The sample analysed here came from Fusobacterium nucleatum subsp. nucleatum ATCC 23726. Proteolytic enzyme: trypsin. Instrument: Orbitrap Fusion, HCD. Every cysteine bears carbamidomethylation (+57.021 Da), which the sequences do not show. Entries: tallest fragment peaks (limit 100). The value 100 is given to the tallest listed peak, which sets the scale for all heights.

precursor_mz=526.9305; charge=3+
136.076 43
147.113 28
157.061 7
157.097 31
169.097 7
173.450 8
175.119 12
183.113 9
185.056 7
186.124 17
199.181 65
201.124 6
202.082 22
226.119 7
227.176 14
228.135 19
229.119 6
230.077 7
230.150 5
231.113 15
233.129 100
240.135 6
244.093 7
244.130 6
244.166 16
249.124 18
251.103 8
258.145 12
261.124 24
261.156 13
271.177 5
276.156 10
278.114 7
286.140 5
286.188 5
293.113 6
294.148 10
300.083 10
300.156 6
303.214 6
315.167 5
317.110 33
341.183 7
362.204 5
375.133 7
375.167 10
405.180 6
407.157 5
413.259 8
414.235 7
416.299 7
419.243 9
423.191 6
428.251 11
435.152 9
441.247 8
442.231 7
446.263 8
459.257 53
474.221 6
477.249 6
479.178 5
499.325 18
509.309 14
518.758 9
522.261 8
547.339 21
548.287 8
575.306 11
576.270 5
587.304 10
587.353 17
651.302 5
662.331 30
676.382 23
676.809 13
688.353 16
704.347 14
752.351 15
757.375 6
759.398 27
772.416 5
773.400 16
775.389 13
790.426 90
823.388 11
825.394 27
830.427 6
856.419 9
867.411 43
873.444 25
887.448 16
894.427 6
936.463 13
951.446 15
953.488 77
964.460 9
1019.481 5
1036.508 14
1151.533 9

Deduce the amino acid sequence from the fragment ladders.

The 3+ precursor ion, m/z 526.9305, has neutral mass 1577.770 Da.

y series, read from the C-terminus, starting from water plus a proton (19.018):
y1 147.113: +128.095 = K
y2 261.156: +114.043 = N
y3 362.204: +101.048 = T
y4 459.257: +97.053 = P
y5 587.353: +128.096 = K
y7 759.398: +172.045 = maybe D + G; order not shown
y8 873.444: +114.046 = N
y9 1036.508: +163.064 = Y
y10 1151.533: +115.025 = D
From the final y ion to the whole peptide (MH+): 427.24 = residues left unassigned

b ladder from the N-terminus, baseline proton = 1.007:
b2 227.176: +226.169 = a mass that would fit L/I + L/I
b4 428.251: +201.075 = maybe N + S; order not shown

Result: [gap 226.169][gap 201.075]DYN[gap 172.045]KPTNK, incomplete where a mass is shown.

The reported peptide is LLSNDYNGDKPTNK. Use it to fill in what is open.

226.169: LL, 226.168 by calculation
201.075: SN, 201.075 by calculation
172.045: GD, 172.048 by calculation
Its calculated mass is 1577.769 Da, and the precursor gives 1577.770.

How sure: 99%
Labelled peaks:
- 147.113: y1 +K
- 261.156: y2 +N
- 362.204: y3 +T
- 459.257: y4 +P
- 587.353: y5 +K
- 759.398: y7 +GD
- 873.444: y8 +N
- 1036.508: y9 +Y
- 518.758: y9++
- 1151.533: y10 +D
- 576.270: y10++
- 676.809: y12++ +SN
- 227.176: b2 +LL
- 428.251: b4 +SN
- 244.130: y2-NH3
- 441.247: y4-H2O
- 442.231: y4-NH3
- 856.419: y8-NH3
- 1019.481: y9-NH3
- 651.302: b12-NH3++
- 199.181: a2
- 315.167: int LSN
- 317.110: int SND
- 341.183: int DKP
- 136.076: Y immonium
Probably co-isolated: VGAATEVEM[+15.9949]K, 2+, precursor 525.76. Ions: b2 157.097, b3 228.135, y2 294.148, y3 423.191, y4 522.261, y6 752.351, b8 757.375, y7 823.388, y8 894.427, y9 951.446